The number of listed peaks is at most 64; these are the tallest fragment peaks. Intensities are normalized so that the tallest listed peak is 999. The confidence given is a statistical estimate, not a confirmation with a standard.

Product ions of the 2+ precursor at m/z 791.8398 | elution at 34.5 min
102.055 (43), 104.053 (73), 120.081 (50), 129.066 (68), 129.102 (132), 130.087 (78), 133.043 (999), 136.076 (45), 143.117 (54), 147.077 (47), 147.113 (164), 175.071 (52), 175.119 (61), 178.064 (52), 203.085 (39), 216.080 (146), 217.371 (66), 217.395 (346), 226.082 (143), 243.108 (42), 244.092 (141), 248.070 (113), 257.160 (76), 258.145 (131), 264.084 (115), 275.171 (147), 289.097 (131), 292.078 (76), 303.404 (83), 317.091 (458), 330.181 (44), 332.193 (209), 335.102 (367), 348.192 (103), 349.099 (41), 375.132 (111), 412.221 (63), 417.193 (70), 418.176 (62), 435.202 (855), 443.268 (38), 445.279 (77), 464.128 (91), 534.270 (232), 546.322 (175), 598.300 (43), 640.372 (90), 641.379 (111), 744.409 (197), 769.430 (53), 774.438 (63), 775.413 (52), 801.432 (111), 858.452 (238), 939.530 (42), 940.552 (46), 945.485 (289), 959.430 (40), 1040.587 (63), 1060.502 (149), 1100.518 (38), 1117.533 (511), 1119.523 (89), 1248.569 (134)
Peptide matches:
1) SSC(+57.02)MGDSGGPLVC(+57.02)QK 99%
Modifications: carbamidomethylation on C3 and carbamidomethylation on C13; Formula: C61H103N19O24S3; Calculated mass: 1581.6585 Da; Error: +4.1 ppm; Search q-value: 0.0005; Measured neutral mass: 1581.665 Da; Termini: one end was not made by the enzyme; Order taken from the database: P10-L11
Marked peaks:
104.053	imm(M)
129.102	y1-H2O
130.087	y1-NH3
133.043	imm(C(cam))
147.077	a2
147.113	y1
175.071	b2
248.070	int SC(+57.02)
257.160	y2-H2O
258.145	y2-NH3
264.084	int C(+57.02)M-CO
275.171	y2
289.097	int C(+57.02)Q
292.078	int C(+57.02)M
317.091	b3-H2O
335.102	b3
349.099	int C(+57.02)MG
417.193	y3-H2O
418.176	y3-NH3
435.202	y3
464.128	int C(+57.02)MGD
534.270	y4
598.300	int PLVC(+57.02)Q
744.409	y6
801.432	y7
858.452	y8
945.485	y9
1060.502	y10
1117.533	y11
1248.569	y12

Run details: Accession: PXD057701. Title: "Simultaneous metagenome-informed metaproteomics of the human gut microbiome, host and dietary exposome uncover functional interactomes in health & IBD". The study covers Homo sapiens and Mus musculus. Digest: trypsin. Fragmentation: HCD.